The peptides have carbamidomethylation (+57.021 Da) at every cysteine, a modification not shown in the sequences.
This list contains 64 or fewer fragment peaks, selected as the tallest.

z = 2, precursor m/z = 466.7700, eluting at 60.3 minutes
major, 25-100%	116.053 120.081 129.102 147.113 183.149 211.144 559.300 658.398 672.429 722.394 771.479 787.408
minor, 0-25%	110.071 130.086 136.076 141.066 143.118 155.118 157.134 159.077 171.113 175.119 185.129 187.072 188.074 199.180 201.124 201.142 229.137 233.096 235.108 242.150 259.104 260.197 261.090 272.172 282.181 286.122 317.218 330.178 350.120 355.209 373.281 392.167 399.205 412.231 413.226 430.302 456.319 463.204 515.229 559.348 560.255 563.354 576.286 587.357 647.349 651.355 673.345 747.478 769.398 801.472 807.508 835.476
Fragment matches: {"147.113": "y(1)", "260.197": "y(2)", "373.281": "y(3)", "651.355": "y(5)", "722.394": "y(6)", "835.476": "y(7)", "211.144": "b(2)", "282.181": "b(3)", "413.226": "b(4)", "560.255": "b(5)", "673.345": "b(6)", "129.102": "y(1)-H2O", "130.086": "y(1)-NH3", "456.319": "y(4)-CH4SO", "587.357": "y(5)-CH4SO", "658.398": "y(6)-CH4SO", "771.479": "y(7)-CH4SO", "183.149": "a(2)", "350.120": "internal-AMM[+15.9949]", "392.167": "internal-MM[+15.9949]L", "463.204": "internal-LAMM[+15.9949]"}
Peptide: PLAMM[+15.9949]LLK [moderate, 80%]; PLAM[+15.9949]MLLK [very weak, 20%]
Neutral mass: 931.525 Da

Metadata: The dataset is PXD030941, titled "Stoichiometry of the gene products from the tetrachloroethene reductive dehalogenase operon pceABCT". The sample comes from Dehalobacter restrictus. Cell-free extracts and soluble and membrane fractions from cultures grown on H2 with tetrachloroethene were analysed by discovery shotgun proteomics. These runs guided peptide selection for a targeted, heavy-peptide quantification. The digestion used trypsin. Instrument = Orbitrap Exploris 480; fragmentation = HCD.